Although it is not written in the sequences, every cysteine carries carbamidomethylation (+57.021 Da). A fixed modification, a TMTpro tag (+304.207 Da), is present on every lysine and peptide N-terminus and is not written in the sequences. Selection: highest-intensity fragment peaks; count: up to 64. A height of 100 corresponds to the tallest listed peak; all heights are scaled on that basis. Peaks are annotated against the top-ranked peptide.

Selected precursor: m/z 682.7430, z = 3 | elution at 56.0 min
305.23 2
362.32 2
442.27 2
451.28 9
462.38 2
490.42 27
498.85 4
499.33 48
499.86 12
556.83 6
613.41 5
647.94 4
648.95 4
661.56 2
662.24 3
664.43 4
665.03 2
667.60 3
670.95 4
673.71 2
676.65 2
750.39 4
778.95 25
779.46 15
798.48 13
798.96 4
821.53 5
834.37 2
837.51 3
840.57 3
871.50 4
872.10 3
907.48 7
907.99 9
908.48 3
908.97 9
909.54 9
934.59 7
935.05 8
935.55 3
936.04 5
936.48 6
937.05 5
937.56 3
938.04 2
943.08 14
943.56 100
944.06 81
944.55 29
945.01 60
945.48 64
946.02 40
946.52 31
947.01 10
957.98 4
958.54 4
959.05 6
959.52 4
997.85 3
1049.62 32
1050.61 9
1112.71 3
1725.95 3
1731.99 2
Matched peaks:
451.28 y1
997.85 y3
499.33 y3²⁺
1112.71 y4
613.41 y5²⁺
648.95 y6²⁺
778.95 y8²⁺
362.32 b1
490.42 b2
750.39 b4
821.53 b5
934.59 b6
1049.62 b7
798.48 b9²⁺
462.38 a2
1050.61 b7+i
Proposed peptides:
1) GQPYALDNKK (confidence 99%)
Explained intensity: 25%; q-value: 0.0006; Taxon: Streptomyces formicae; Peptide ends: one end was not made by the enzyme; Stretches of unproven order: P3-Y4, N8-K9

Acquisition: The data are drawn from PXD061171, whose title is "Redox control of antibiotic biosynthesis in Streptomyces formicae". Source organism: Streptomyces formicae. Experimental condition: material: whole-cell biomass; medium: SFM agar; time: 5 days growth. Digested with trypsin. Spectra were recorded on Orbitrap Eclipse using CID fragmentation. Expect fragment mass errors of up to 0.5 m/z.